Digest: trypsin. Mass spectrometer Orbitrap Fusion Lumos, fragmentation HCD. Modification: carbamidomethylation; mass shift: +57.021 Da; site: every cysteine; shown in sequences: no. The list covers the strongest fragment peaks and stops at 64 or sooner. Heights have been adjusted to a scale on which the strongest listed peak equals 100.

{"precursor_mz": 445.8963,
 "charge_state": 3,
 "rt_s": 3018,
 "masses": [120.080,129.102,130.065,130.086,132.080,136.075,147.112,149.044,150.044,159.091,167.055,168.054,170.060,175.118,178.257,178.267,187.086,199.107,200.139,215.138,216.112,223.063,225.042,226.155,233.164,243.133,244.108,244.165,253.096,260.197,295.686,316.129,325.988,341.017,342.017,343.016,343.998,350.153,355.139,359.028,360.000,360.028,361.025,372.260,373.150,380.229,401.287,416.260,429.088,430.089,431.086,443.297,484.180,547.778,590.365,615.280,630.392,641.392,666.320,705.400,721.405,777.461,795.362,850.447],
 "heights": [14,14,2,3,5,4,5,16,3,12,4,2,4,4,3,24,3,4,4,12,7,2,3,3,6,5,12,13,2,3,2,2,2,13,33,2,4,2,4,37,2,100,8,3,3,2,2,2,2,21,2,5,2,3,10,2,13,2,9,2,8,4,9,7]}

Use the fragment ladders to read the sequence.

The precursor m/z of 445.8963 at charge 3+ translates to a neutral mass of 1334.667 Da.

y-ion series, C-terminus onward, starting at 19.018 (water plus a proton):
y1 147.112: +128.094 = K
y2 244.165: +97.053 = P
y3 372.260: +128.095 = K
y4 443.297: +71.037 = A
y5 590.365: +147.068 = F
y6 721.405: +131.040 = M
y7 850.447: +129.042 = E
Intact peptide (MH+) less the final y ion: 485.23 = a gap that this step does not resolve

The b-ion series, read from the N-terminus, with a start of 1.007 (one proton):
b2 243.133: +242.126 = a gap that may be E + L/I, or K + N (this step gives no order)
b? 615.280: +372.147 = tentatively W + W

b 243.133 plus y 850.447 differs from the neutral mass plus two protons by 243.10 = a gap that may be D + Q, or E + N, or G + W (this step gives no order)

Sequence with mass gaps: {242.126}{243.10}EMFAKPK.

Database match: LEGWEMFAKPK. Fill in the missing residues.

242.126 Da is LE, whose residues add up to 242.127.
243.10 Da is GW, whose residues add up to 243.101.
Whole peptide: calculated 1334.669 Da, measured 1334.667.

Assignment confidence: 0.99
Fragment matches:
immonium F	120.080
y1-H2O	129.102
y2	244.165
immonium W	159.091
a2	215.138
y5	590.365
y6	721.405
y7	850.447
b2	243.133
y4	443.297
y1	147.112
y2-H2O	226.155
y3	372.260
y1-NH3	130.086
b5	615.280
y5(2+)	295.686